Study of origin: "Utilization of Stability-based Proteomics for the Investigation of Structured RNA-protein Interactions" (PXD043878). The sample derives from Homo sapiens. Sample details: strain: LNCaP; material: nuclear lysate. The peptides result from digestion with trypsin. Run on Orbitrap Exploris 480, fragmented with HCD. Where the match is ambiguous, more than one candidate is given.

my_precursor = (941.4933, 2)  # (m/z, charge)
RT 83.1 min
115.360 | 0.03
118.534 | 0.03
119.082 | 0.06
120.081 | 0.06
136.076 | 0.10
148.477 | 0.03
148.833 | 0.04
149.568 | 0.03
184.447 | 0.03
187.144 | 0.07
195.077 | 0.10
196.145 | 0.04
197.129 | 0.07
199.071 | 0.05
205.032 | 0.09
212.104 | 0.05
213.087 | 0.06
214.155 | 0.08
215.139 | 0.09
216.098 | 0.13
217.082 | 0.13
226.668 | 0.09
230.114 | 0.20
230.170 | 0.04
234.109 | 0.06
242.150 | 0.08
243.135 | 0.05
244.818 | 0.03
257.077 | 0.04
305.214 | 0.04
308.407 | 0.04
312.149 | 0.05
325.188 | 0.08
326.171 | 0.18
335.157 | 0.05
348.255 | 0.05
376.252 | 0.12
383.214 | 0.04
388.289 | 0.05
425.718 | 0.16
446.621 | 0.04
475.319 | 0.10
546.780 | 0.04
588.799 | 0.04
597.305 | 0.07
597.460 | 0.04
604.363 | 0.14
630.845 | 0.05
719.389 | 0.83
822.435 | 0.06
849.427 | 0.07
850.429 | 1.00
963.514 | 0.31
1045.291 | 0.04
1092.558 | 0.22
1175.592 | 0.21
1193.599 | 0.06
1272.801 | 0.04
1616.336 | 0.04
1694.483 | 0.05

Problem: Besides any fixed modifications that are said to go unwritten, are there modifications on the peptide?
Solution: Yes, list a TMTpro tag on the N-terminus.

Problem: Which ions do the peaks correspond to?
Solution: int(TL-CO) = 187.144, int(TL-H2O) = 197.129, int(TQ-H2O) = 212.104, int(LQ-CO) = 214.155, int(TL) = 215.139, y2-H2O = 216.098, y2-NH3 = 217.082, int(TQ) = 230.114, y2 = 234.109, int(LQ) = 242.150, int(LE) = 243.135, cleaved tag = 305.214, y3 = 335.157, a1 = 348.255, b1 = 376.252, b2 = 475.319, b3 = 604.363, b4 = 719.389, a5 = 822.435, b5 = 850.429, b6 = 963.514, b7 = 1092.558, b8-H2O = 1175.592, b8 = 1193.599

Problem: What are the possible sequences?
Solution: (tmtpro)-AVEDMLETLQITQS - secure, 99%

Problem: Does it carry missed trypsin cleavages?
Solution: Zero missed sites.

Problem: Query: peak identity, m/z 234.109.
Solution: The signal at m/z 234.109 corresponds to y2, namely the last 2 residues (QS), charge 1+.